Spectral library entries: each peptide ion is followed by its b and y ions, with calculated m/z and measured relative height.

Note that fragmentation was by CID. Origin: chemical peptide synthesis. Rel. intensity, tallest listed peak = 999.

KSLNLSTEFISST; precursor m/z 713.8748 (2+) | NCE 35
207.0975[14] <y2>
216.1343[5] <b2>
294.1296[107] <y3>
322.1923[1] <b6++>
329.2183[15] <b3>
407.2137[60] <y4>
437.2375[8] <b8++>
443.2613[25] <b4>
510.7717[43] <b9++>
554.2820[148] <y5>
556.3453[218] <b5>
567.3137[203] <b10++>
610.8297[240] <b11++>
643.3774[100] <b6>
654.3457[228] <b12++>
683.3246[132] <y6>
744.4250[76] <b7>
784.3723[45] <y7>
871.4044[165] <y8>
873.4677[250] <b8>
984.4884[36] <y9>
1020.5360[281] <b9>
1098.5314[27] <y10>
1133.6201[999] <b10>
1211.6154[6] <y11>
1220.6521[309] <b11>
1298.6475[2] <y12>
1307.6842[10] <b12>

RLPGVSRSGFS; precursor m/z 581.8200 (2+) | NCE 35
253.1183[111] <y2>
262.1712[4] <b5++>
270.1924[105] <b2>
277.1401[1] <y5++>
305.6872[2] <b6++>
310.1397[4] <y3>
367.2452[8] <b3>
370.1903[30] <y7++>
383.7378[178] <b7++>
397.1718[11] <y4>
424.2667[53] <b4>
427.2538[51] <b8++>
447.2274[140] <y9++>
455.7645[80] <b9++>
503.7694[19] <y10++>
523.3351[135] <b5>
529.2987[308] <b10++>
553.2729[39] <y5>
610.3671[59] <b6>
640.3049[57] <y6>
739.3734[34] <y7>
766.4683[6] <b7>
796.3948[72] <y8>
853.5002[2] <b8>
893.4476[999] <y9>
910.5217[9] <b9>
1006.5316[276] <y10>
1057.5901[11] <b10>

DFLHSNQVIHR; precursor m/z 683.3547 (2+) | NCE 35
263.1026[79] <b2>
312.1779[205] <y2>
376.1867[26] <b3>
425.2619[251] <y3>
427.2356[31] <y7++>
471.2274[13] <b8++>
495.7650[952] <y8++>
513.2456[320] <b4>
524.3303[149] <y4>
552.3071[462] <y9++>
596.2989[56] <b10++>
600.2776[136] <b5>
625.8412[955] <y10++>
652.3889[513] <y5>
714.3206[55] <b6>
766.4318[322] <y6>
842.3792[123] <b7>
853.4639[999] <y7>
941.4476[189] <b8>
990.5228[359] <y8>
1054.5316[231] <b9>
1103.6068[29] <y9>
1191.5906[201] <b10>